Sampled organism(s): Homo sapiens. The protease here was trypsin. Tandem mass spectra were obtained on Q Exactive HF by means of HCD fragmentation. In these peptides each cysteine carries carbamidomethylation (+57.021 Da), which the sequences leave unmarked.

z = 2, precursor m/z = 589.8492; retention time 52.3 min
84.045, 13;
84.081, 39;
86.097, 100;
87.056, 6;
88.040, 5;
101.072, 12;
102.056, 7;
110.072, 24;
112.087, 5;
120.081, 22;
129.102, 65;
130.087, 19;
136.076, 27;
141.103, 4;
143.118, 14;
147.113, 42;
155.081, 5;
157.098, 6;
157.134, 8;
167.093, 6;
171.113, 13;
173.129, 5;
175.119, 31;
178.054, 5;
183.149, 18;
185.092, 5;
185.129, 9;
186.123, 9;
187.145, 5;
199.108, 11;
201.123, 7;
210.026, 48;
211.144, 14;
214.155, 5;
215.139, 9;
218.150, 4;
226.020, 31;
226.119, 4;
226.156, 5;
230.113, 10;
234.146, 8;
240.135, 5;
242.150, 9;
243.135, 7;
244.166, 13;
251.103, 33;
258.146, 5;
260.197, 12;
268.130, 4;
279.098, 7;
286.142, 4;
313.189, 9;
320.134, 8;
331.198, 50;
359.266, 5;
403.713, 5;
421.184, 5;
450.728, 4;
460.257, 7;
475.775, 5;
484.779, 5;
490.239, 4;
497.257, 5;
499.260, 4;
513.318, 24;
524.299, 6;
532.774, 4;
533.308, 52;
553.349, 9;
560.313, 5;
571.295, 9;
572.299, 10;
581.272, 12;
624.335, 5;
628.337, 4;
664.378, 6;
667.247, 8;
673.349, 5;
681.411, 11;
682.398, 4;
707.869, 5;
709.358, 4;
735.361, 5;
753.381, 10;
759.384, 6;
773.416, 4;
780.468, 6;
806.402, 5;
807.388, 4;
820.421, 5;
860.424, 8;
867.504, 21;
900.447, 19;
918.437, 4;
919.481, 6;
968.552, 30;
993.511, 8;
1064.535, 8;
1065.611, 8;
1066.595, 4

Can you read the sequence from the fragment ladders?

Precursor neutral mass is 1177.684 Da (m/z 589.8492, charge state 2+).

Here is the y series, read from the C-terminus and starting from water plus a proton (19.018):
y1 147.113: +128.095 = K
y2 260.197: +113.084 = L/I
y3 359.266: +99.069 = V
y5 553.349: +194.083 = a gap that may be G + H (this step gives no order)
y6 681.411: +128.062 = Q
y7 780.468: +99.057 = V
y8 867.504: +87.036 = S
y9 968.552: +101.048 = T
y10 1065.611: +97.059 = P
What is left from the last y ion to MH+: 113.08 = L/I

The b ions, taken from the N-terminus, build up from a proton (1.007):
b2 211.144: +210.137 = a gap that may be L/I + P (this step gives no order)
b ion 820.421: +609.277 = a gap that this step does not resolve
From the last b ion to the whole peptide (MH+ - H2O): 340.26 = a gap that this step does not resolve

So far the sequence reads LPTSVQ[194.083 Da]VLK, with masses in place of the unread parts. Each L may be isoleucine.

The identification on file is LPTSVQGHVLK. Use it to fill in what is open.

- GH: calculated 194.080, observed 194.083
Total: 1177.682 Da calculated, 1177.684 Da from the precursor.

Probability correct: 99%
Assignments:
ion	m/z
imm. Q-NH3	84.05
imm. K-NH3	84.08
imm. L/I	86.10
imm. Q	101.07
imm. H	110.07
y1-H2O	129.10
y1-NH3	130.09
y1	147.11
a2	183.15
b2	211.14
y2	260.20
PTS-H2O internal	268.13
PTS internal	286.14
y3	359.27
b9++	460.26
y9-H2O++	475.78
y9++	484.78
y10-H2O++	524.30
y10++	533.31
y5	553.35
y6-NH3	664.38
y6	681.41
y7	780.47
b8	820.42
y8	867.50
y9	968.55
y10	1065.61